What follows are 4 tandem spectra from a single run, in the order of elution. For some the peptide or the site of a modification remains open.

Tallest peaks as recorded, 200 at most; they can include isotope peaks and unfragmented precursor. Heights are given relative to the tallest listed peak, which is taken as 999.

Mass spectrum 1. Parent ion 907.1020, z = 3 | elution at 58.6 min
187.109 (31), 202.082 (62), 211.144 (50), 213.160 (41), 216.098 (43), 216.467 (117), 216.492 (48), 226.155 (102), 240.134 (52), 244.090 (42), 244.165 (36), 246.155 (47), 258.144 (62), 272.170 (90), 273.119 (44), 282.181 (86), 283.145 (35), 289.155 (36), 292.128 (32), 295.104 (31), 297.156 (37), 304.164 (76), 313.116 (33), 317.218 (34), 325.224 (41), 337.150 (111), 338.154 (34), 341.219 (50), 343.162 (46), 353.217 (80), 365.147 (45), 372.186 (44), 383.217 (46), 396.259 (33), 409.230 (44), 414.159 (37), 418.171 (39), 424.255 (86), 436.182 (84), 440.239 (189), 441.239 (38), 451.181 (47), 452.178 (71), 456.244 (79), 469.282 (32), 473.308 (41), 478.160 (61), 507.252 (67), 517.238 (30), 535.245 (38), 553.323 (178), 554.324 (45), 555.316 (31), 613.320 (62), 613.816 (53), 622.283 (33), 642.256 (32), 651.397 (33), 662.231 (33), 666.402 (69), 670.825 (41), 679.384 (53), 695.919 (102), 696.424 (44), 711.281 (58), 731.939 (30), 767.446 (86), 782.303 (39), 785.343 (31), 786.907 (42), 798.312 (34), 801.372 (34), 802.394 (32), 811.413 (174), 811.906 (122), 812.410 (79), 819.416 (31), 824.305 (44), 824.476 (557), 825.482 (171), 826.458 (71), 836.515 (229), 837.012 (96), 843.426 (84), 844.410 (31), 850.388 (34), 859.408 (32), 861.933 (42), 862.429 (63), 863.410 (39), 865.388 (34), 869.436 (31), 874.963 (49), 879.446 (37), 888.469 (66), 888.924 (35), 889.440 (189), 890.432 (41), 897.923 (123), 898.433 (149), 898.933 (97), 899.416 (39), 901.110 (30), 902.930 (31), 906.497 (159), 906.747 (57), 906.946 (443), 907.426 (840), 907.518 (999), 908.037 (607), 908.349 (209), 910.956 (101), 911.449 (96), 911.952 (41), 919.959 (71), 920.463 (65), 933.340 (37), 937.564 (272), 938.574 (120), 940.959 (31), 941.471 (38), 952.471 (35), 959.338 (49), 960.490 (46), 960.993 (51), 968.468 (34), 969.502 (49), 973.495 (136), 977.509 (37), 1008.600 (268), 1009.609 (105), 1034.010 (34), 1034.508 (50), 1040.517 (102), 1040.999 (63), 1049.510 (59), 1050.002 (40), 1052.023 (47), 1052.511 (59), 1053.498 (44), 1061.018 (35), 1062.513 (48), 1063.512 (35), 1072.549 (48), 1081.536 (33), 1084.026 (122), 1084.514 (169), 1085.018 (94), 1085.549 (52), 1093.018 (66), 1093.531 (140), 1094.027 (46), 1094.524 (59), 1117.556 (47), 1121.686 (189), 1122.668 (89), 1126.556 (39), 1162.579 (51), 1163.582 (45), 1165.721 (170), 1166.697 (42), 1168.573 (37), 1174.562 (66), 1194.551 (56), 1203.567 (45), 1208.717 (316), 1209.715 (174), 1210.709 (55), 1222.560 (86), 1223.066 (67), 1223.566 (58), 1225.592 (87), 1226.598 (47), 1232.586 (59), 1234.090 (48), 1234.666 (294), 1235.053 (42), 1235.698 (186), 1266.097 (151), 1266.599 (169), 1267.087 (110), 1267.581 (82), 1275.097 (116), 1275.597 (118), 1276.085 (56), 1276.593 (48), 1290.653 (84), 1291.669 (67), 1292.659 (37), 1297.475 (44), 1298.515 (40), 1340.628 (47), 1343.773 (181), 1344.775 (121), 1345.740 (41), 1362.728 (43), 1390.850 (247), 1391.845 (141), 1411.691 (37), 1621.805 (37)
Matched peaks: 246.16 -> y2+ | 383.22 -> y3+ | 440.24 -> y4+ | 553.32 -> y5+ | 666.40 -> y6+ | 767.45 -> y7+ | 824.48 -> y8+ | 937.56 -> y9+ | 469.28 -> y9++ | 1008.60 -> y10+ | 1121.69 -> y11+ | 1208.72 -> y12+ | 869.44 -> y17++ | 919.96 -> y18++ | 969.50 -> y19++ | 1049.51 -> y20++ | 1093.02 -> y21++ | 1174.56 -> y22++ | 1275.10 -> y25++ | 258.14 -> b3+ | 372.19 -> b5+ | 535.25 -> b6+ | 622.28 -> b7+ | 782.30 -> b8+ | 910.96 -> y18-H2O++ | 960.49 -> y19-H2O++ | 1040.52 -> y20-H2O++ | 1041.00 -> y20-NH3++ | 1084.03 -> y21-H2O++ | 1084.51 -> y21-NH3++ | 1194.55 -> y23-NH3++ | 1222.56 -> y24-H2O++ | 1266.10 -> y25-H2O++ | 240.13 -> b3-H2O+ | 297.16 -> b4-H2O+ | 517.24 -> b6-H2O+ | 901.11 -> p-H2O+++ | 202.08 -> SGG internal | 365.15 -> SGGY internal | 441.24 -> y4+ 13C | 554.32 -> y5+ 13C | 825.48 -> y8+ 13C | 920.46 -> y18++ 13C | 938.57 -> y9+ 13C | 960.99 -> y19-H2O++ 13C | 1009.61 -> y10+ 13C | 1085.02 -> y21-NH3++ 13C | 1209.72 -> y12+ 13C | 1210.71 -> y12+ 13C2 | 1223.07 -> y24-H2O++ 13C | 1223.57 -> y24-H2O++ 13C2 | 1266.60 -> y25-H2O++ 13C | 1275.60 -> y25++ 13C
Matches:
- AVSGGYSC(cam)VTM(diox)GGDHSLAIGTIIGHAR, probable

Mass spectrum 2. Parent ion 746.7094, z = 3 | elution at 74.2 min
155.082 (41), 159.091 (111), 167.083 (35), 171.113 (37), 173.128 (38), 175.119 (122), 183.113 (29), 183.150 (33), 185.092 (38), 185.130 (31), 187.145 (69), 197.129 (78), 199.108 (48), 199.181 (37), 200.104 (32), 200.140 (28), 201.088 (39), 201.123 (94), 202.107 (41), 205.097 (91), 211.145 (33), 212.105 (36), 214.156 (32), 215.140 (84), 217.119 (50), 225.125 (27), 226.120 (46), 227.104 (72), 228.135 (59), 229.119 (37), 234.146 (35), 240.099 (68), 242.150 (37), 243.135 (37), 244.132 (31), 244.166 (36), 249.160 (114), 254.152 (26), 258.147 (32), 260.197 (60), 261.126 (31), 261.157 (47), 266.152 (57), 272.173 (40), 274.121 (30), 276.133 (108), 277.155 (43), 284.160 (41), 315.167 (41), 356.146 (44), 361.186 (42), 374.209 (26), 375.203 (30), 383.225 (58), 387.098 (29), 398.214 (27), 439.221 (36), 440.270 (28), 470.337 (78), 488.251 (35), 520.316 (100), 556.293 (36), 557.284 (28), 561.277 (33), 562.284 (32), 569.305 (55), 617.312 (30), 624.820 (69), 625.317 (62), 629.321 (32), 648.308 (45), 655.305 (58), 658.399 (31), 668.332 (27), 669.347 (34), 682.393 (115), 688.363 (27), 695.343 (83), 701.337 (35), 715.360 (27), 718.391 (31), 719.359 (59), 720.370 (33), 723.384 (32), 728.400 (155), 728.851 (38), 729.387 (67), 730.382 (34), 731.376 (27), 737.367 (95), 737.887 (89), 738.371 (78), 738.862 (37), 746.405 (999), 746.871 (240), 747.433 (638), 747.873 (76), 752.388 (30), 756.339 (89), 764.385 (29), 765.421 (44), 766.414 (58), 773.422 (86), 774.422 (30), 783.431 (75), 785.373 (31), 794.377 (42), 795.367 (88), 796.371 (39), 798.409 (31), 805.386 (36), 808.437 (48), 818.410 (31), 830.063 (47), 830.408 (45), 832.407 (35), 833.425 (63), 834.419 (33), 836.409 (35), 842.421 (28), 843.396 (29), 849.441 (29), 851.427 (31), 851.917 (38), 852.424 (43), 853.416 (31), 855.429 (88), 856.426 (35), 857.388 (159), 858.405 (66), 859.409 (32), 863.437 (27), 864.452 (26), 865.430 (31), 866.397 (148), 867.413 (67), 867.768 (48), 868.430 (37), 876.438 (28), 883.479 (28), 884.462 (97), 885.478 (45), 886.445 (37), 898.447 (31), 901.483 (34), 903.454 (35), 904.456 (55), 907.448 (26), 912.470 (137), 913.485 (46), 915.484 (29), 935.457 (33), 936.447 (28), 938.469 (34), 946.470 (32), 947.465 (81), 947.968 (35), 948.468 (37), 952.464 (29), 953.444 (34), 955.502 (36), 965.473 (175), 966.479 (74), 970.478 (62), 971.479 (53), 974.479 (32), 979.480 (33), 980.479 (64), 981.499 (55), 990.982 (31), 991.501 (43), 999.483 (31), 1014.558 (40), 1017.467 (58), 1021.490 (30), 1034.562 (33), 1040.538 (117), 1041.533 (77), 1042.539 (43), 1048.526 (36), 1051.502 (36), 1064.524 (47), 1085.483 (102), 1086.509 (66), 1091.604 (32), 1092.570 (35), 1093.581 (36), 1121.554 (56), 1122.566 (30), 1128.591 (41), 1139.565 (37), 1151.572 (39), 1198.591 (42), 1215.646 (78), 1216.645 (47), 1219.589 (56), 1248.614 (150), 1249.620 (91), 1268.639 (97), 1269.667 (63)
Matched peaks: 439.22 -> y3+ | 655.31 -> y5+ | 756.34 -> y6+ | 857.39 -> y7+ | 970.48 -> y8+ | 1085.48 -> y9+ | 1198.59 -> y10+ | 440.27 -> b3+ | 569.31 -> b4+ | 682.39 -> b5+ | 783.43 -> b6+ | 912.47 -> b7+ | 1040.54 -> b8+ | 1268.64 -> b10+ | 258.15 -> y2-H2O+ | 952.46 -> y8-H2O+ | 953.44 -> y8-NH3+ | 765.42 -> b6-H2O+ | 766.41 -> b6-NH3+ | 971.48 -> y8+ 13C | 1041.53 -> b8+ 13C | 1042.54 -> b8+ 13C2
Matches:
- (ac)-RIQEITEQLDITTSEYEK, favoured

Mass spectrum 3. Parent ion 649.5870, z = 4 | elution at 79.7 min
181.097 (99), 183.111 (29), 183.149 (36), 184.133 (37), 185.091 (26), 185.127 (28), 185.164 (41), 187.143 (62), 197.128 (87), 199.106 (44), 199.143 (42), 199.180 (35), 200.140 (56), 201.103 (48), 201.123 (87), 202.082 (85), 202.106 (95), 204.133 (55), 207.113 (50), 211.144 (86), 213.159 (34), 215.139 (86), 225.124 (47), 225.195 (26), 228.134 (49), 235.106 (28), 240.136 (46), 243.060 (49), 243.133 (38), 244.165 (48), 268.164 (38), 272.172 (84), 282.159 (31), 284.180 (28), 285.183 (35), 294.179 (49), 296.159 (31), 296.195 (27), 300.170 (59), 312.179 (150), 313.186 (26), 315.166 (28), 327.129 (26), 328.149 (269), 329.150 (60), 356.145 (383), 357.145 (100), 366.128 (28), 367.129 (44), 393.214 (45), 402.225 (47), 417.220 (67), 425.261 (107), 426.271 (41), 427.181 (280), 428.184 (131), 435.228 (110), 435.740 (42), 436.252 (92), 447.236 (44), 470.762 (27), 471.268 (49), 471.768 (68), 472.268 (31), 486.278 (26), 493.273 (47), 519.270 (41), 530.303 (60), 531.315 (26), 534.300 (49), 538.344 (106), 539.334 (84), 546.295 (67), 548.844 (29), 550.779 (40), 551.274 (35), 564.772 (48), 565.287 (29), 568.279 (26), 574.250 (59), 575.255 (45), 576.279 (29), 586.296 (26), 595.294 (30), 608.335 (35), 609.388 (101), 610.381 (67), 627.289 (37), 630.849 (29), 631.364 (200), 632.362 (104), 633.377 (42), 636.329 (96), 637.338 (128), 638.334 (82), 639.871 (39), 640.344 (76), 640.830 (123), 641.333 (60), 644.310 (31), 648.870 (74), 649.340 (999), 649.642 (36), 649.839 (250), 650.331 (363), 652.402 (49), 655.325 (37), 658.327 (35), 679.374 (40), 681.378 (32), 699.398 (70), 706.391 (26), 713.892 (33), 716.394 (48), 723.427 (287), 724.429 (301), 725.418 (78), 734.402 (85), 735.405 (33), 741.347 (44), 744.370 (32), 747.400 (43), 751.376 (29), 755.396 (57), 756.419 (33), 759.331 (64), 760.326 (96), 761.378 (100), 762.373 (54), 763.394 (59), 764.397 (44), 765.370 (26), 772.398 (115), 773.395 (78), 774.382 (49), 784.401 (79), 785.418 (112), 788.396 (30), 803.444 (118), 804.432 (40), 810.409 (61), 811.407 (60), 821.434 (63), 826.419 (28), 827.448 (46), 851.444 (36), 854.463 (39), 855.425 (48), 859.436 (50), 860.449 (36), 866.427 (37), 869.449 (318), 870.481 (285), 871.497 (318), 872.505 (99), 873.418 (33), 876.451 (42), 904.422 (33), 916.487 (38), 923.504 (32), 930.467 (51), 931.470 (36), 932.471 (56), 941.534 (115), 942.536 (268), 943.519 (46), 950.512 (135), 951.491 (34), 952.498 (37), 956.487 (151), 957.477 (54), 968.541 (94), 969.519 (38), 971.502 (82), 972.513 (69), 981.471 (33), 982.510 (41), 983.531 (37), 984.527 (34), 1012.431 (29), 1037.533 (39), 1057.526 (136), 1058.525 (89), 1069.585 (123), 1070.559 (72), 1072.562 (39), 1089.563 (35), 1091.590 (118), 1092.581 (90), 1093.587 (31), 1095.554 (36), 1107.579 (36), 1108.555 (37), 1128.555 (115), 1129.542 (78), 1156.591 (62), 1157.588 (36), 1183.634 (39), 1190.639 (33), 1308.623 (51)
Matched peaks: none made
Matches: no reliable match

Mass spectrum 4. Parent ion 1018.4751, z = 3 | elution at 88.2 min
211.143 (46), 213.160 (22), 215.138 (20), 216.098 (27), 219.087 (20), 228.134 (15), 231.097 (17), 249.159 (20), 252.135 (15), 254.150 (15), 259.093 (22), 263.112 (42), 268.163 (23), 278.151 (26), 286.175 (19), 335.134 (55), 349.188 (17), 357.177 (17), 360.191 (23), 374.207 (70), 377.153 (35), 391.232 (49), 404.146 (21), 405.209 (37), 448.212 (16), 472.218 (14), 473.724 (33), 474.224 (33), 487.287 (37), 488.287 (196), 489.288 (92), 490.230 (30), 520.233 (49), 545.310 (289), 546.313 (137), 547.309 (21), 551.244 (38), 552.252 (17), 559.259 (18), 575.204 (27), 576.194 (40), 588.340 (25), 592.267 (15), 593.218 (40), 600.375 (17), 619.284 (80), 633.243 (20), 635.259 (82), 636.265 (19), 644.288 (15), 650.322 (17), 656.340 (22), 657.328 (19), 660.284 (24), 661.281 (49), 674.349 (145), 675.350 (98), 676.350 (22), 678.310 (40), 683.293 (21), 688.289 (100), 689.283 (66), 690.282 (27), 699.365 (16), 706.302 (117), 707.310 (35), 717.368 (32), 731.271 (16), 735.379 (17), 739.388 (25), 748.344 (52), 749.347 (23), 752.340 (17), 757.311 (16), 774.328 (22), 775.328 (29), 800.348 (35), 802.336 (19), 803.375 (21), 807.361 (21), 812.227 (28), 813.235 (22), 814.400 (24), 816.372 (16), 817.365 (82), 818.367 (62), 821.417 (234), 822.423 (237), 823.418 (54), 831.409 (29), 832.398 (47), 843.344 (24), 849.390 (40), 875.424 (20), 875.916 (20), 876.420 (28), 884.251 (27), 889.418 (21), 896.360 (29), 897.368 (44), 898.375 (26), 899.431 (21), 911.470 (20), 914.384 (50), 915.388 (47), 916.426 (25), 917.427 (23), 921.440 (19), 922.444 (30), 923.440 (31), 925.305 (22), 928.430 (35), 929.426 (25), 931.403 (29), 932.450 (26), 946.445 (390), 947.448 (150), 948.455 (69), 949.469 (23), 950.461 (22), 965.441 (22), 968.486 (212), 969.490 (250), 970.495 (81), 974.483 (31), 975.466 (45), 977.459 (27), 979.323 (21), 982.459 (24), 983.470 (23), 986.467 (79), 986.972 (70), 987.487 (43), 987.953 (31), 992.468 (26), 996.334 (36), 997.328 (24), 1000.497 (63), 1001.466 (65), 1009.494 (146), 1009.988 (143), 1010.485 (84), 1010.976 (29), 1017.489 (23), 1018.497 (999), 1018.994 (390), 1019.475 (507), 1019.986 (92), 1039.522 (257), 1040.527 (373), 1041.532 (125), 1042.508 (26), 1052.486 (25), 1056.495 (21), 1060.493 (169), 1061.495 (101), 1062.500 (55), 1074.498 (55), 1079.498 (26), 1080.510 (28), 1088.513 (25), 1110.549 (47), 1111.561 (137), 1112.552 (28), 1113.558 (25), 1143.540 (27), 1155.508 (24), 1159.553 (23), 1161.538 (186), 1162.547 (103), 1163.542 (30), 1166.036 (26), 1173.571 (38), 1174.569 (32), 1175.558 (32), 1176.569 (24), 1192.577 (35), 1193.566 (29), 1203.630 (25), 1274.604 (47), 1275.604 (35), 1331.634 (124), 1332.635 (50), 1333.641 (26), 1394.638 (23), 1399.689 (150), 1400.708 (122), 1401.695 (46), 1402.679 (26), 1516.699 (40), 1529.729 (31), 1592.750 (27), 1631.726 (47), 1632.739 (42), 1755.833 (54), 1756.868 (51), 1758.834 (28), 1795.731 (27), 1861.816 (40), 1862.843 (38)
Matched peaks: 405.21 -> y3+ | 520.23 -> y4+ | 635.26 -> y5+ | 748.34 -> y6+ | 849.39 -> y7+ | 946.45 -> y8+ | 473.72 -> y8++ | 1060.49 -> y9+ | 1161.54 -> y10+ | 1274.60 -> y11+ | 1331.63 -> y12+ | 1516.70 -> y14+ | 1631.73 -> y15+ | 816.37 -> y15++ | 1861.82 -> y17+ | 931.40 -> y17++ | 987.95 -> y18++ | 932.45 -> y25+++ | 975.47 -> y26+++ | 259.09 -> b2+ | 593.22 -> b5+ | 706.30 -> b6+ | 916.43 -> b8+ | 1079.50 -> b9+ | 1192.58 -> b10+ | 928.43 -> y8-H2O+ | 1143.54 -> y10-H2O+ | 657.33 -> y12-H2O++ | 807.36 -> y15-H2O++ | 1166.04 -> y21-NH3++ | 404.15 -> b3-H2O+ | 575.20 -> b5-H2O+ | 576.19 -> b5-NH3+ | 688.29 -> b6-H2O+ | 689.28 -> b6-NH3+ | 1175.56 -> b10-NH3+ | 231.10 -> a2+ | 678.31 -> a6+ | 335.13 -> YGN internal | 374.21 -> PIY internal | 487.29 -> IPIY internal | 588.34 -> PIYIT internal | 474.22 -> y8++ 13C | 636.27 -> y5+ 13C | 690.28 -> b6-NH3+ 13C | 707.31 -> b6+ 13C | 749.35 -> y6+ 13C | 917.43 -> b8+ 13C | 929.43 -> y8-H2O+ 13C | 947.45 -> y8+ 13C | 948.46 -> y8+ 13C2 | 1061.50 -> y9+ 13C | 1062.50 -> y9+ 13C2 | 1080.51 -> b9+ 13C | 1162.55 -> y10+ 13C | 1163.54 -> y10+ 13C2 | 1176.57 -> b10-NH3+ 13C | 1275.60 -> y11+ 13C | 1332.64 -> y12+ 13C | 1333.64 -> y12+ 13C2 | 1632.74 -> y15+ 13C
Matches:
- EEYGNIPIYITEN(deam)GQGLTNPTLDDTER, probable

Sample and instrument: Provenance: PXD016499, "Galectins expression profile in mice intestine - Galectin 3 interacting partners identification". Sample species: Mus musculus. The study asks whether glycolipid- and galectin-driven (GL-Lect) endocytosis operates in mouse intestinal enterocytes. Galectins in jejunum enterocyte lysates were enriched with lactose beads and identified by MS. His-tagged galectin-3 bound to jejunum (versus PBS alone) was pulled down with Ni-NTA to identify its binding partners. Proteolysis: trypsin. Note that fragmentation was by HCD.